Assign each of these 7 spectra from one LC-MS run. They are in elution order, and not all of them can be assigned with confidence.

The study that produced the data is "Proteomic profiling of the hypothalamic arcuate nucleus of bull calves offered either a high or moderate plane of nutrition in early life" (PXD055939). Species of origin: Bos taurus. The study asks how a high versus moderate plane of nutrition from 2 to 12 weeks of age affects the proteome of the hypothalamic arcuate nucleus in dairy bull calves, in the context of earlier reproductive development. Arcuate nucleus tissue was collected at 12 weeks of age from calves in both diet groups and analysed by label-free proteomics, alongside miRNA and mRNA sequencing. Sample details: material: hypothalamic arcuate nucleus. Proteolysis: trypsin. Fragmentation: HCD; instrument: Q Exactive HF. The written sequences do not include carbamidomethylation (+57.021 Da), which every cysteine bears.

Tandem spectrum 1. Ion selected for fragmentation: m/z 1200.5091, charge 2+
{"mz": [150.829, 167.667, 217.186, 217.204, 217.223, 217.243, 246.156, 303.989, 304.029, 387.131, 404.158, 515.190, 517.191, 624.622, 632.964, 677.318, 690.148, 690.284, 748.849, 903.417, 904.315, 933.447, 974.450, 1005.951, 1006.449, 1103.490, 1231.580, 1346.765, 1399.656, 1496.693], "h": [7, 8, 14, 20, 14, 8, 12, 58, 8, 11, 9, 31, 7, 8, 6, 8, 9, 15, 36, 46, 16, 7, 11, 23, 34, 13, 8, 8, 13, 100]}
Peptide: MEEPCEQPPAQEAPESTQDAR (highly likely)
Explained intensity: 62%
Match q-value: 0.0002
Protein's organism: Bos taurus
Interpreted peaks:
1496.693: y14
903.417: y8
748.849: y14^2
1006.449: y18^2 isotope
515.190: internal-PCEQ
1005.951: y18^2
904.315: b7
1103.490: y10
1399.656: y13
246.156: y2
387.131: internal-EPC
974.450: y9
677.318: y6

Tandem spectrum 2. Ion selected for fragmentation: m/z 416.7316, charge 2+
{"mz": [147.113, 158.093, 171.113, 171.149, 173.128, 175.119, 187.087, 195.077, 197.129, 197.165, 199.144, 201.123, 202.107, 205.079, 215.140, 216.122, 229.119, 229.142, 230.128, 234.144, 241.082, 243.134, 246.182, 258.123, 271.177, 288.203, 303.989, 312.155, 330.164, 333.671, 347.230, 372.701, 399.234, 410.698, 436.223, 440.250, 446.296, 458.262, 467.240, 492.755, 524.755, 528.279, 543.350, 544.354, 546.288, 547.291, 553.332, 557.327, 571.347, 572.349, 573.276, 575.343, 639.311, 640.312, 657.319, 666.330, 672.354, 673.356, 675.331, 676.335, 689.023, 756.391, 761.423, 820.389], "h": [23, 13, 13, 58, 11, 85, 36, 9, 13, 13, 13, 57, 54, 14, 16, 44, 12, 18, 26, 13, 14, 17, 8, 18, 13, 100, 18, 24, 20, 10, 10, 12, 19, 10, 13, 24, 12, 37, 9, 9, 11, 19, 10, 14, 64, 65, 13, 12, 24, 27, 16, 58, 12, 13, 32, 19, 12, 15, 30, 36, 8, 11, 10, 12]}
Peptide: AWEVTVK (highly likely)
Explained intensity: 14%
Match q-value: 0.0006
Interpreted peaks:
575.343: y5
230.128: a2
147.113: y1
258.123: b2
215.140: y4-NH3^2
372.701: y6-NH3^2
557.327: y5-H2O
446.296: y4
761.423: y6
347.230: y3
246.182: y2
Looks chimeric with: KIESLEEEIR/3 at m/z 415.89, with y1 175.119, y2 288.203, b4 458.262, y4 546.288, b5 571.347, y5 675.331

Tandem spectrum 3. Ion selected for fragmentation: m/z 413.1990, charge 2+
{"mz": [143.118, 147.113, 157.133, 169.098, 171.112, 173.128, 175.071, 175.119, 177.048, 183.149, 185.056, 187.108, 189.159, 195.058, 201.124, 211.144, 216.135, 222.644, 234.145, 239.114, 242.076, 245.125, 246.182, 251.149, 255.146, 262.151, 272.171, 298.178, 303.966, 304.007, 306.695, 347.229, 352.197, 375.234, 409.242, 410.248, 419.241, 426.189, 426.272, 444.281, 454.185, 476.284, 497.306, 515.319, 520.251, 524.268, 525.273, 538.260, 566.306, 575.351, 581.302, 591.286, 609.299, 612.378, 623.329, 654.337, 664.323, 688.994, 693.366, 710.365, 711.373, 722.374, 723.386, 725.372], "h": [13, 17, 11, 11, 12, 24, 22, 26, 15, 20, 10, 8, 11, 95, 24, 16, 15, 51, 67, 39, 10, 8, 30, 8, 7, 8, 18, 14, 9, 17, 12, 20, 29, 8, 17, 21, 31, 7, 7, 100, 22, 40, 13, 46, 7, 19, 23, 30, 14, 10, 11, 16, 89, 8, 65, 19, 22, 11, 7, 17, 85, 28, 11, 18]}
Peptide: DSGFFPR (highly likely)
Explained intensity: 14%
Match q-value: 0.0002
Protein's organism: Bos taurus
Interpreted peaks:
623.329: y5
419.241: y3
175.119: y1
175.071: a2
272.171: y2
710.365: y6
566.306: y4
185.056: b2-H2O
242.076: b3-H2O
255.146: y2-NH3
Looks chimeric with: THLGEALAPLSK/3 at m/z 412.90, with y1 147.113, y2 234.145, b2 239.114, y3 347.229, b3 352.197, y4 444.281, y5 515.319, b5 538.260, b6 609.299

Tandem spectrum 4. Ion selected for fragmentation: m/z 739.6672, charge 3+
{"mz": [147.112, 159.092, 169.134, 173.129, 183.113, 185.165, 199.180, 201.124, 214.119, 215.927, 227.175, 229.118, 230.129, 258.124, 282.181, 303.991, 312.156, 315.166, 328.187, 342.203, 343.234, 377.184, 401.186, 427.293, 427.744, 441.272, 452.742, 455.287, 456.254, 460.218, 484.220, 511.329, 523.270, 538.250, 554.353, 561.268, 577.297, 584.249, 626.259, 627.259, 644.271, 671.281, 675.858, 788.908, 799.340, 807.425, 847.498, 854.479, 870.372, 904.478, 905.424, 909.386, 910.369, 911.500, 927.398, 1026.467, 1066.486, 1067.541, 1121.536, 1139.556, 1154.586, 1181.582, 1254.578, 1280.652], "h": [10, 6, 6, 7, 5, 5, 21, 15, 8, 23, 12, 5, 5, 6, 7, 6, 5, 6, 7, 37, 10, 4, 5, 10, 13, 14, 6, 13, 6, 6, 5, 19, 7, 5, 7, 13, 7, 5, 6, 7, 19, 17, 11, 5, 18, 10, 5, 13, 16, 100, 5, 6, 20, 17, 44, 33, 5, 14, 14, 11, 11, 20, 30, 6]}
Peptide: WASLADSYSDPGLSEDGPGHR (about even)
Interpreted peaks:
1121.536: y11
561.268: y11^2
523.270: y5
258.124: b2
159.092: immonium W
230.129: a2

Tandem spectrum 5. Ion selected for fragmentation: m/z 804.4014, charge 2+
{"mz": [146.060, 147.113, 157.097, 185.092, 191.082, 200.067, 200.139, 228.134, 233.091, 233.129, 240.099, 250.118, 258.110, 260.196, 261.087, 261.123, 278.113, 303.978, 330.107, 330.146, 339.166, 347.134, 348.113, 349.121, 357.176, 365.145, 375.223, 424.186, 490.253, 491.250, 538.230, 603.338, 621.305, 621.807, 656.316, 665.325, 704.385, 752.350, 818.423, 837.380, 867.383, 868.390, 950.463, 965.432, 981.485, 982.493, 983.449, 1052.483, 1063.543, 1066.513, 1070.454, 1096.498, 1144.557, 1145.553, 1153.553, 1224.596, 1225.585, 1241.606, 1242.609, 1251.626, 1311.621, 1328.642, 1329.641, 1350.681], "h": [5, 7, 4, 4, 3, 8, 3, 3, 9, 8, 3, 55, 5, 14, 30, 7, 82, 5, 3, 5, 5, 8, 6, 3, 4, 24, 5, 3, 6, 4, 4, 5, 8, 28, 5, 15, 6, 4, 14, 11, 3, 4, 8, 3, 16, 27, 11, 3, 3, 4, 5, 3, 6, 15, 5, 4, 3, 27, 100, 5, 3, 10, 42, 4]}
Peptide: EQVSTLIGDGLTSCK (highly likely)
Explained intensity: 13%
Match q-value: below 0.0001
Protein's organism: Bos taurus
Interpreted peaks:
982.493: b10-H2O
665.325: y6
837.380: y8
950.463: y9
147.113: y1
1251.626: y12
258.110: b2
339.166: b3-H2O
1350.681: y13
357.176: b3
240.099: b2-H2O
1063.543: y10

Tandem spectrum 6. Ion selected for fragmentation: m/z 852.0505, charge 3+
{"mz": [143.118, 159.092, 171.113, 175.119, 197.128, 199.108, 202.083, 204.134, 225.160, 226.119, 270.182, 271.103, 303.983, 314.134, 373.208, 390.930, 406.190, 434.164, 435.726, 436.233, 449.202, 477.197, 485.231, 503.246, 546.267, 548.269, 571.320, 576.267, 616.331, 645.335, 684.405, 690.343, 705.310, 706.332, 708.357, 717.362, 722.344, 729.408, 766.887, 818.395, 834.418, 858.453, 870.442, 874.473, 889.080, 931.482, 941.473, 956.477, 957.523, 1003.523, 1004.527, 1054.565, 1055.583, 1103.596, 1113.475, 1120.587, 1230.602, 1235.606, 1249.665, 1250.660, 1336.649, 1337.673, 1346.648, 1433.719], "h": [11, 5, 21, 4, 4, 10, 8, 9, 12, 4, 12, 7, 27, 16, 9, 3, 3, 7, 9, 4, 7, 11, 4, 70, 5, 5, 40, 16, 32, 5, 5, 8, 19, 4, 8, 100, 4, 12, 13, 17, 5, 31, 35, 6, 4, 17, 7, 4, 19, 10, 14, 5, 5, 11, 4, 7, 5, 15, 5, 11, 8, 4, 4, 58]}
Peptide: YCVGDEVSMADLCLAPQVANADR (highly likely)
Explained intensity: 8%
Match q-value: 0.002
Protein's organism: Bos taurus
Interpreted peaks:
870.442: y8
435.726: y8^2
941.473: y9
1054.565: y10
546.267: y5
645.335: y6
175.119: y1
Looks chimeric with: GLVPTDYVEILPSDGK/2 at m/z 851.95, with b2 171.113, y2 204.134, b3 270.182, y5 503.246, y6 616.331, y8 858.453, y9 957.523, y10 1120.587, y13 1433.719

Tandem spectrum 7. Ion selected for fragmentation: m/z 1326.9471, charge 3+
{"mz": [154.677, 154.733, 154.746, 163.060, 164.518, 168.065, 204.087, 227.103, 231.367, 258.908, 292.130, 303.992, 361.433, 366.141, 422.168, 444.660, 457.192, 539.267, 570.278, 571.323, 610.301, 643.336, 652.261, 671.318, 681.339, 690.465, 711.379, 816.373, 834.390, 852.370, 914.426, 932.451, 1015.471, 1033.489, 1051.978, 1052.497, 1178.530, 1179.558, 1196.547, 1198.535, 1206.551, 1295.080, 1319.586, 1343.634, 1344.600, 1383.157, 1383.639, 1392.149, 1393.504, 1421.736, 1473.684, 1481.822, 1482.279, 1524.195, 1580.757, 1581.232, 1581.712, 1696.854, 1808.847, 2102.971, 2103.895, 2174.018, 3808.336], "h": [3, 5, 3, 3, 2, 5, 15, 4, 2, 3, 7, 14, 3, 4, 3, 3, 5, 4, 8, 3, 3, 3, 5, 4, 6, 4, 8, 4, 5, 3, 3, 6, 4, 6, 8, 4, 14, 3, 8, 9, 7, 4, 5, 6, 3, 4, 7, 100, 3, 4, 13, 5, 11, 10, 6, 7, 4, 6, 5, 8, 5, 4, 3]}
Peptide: AYGAPETELTYPPNMVAAPLAEEEHVSSATSITECDK (highly likely)
Explained intensity: 61%
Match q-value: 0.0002
Protein's organism: Bos taurus
Interpreted peaks:
1392.149: y26^2
1178.530: b11-H2O
1473.684: y27^2
1524.195: y28^2
1198.535: y11
2102.971: y19
1051.978: y19^2
1196.547: b11
570.278: internal-PETEL
292.130: b3
1383.639: y26-NH3^2
1343.634: y25^2
1033.489: b10
932.451: b9
1580.757: y29^2
652.261: y5
1808.847: y33^2
457.192: internal-PETE
1015.471: b10-H2O
1295.080: y24^2
227.103: internal-PE
2174.018: y20
539.267: internal-PPNMV
1383.157: y26-H2O^2
610.301: internal-PPNMVA
422.168: y3
914.426: b9-H2O
852.370: y7